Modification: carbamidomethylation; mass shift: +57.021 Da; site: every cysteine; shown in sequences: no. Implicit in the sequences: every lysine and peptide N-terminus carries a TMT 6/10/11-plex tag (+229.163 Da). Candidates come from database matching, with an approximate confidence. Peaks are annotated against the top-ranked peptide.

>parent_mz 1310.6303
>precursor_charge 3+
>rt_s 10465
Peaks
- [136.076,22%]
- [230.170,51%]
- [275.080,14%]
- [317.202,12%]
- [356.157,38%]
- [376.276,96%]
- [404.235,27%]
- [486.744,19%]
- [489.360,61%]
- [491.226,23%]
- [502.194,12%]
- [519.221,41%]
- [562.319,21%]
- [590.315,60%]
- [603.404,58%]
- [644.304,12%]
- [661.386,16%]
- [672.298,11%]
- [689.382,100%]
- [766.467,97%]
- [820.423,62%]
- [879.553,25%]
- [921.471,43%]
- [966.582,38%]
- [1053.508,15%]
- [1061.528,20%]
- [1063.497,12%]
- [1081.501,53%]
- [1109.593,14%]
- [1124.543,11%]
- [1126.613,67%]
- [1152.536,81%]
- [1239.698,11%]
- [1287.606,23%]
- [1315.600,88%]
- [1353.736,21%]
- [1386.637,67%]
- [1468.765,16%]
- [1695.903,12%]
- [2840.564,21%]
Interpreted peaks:
ion	m/z
Imm-Y	136.08
whole tag	230.17
internal CGG	275.08
b1	317.20
internal PSGN	356.16
y1	376.28
b2	404.24
y2	489.36
internal PSGNY	519.22
a3	562.32
b3	590.32
y3	603.40
a4	661.39
b4	689.38
y4	766.47
b5	820.42
y5	879.55
b6	921.47
y6	966.58
a7	1053.51
b7-H2O	1063.50
b7	1081.50
y7-NH3	1109.59
a8	1124.54
y7	1126.61
b8	1152.54
y8	1239.70
a9	1287.61
b9	1315.60
y9	1353.74
b10	1386.64
y10	1468.77
y13	1695.90
Best candidate: SSWVMTCAYAPSGNYVACGGLDNICSIYNLK [0.99]
PTMs: only the fixed ones
Calculated monoisotopic mass: 3928.8662 Da
Share of listed intensity explained: 92%
Bonds covered: 21 of 30
Precursor neutral mass: 3928.869 Da
Order not shown by the fragments: P11-C18, G19-L21

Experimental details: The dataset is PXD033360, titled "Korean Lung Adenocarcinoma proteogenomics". Source species: Homo sapiens. Sample conditions: material: lung tissue; clinical group: never-smoker lung adenocarcinoma without EGFR or ALK alteration; extract: tryptic peptides, high-pH reversed-phase fraction, global proteome; fraction: 17. Proteolysis: trypsin. MS/MS on Q Exactive, fragmentation by HCD.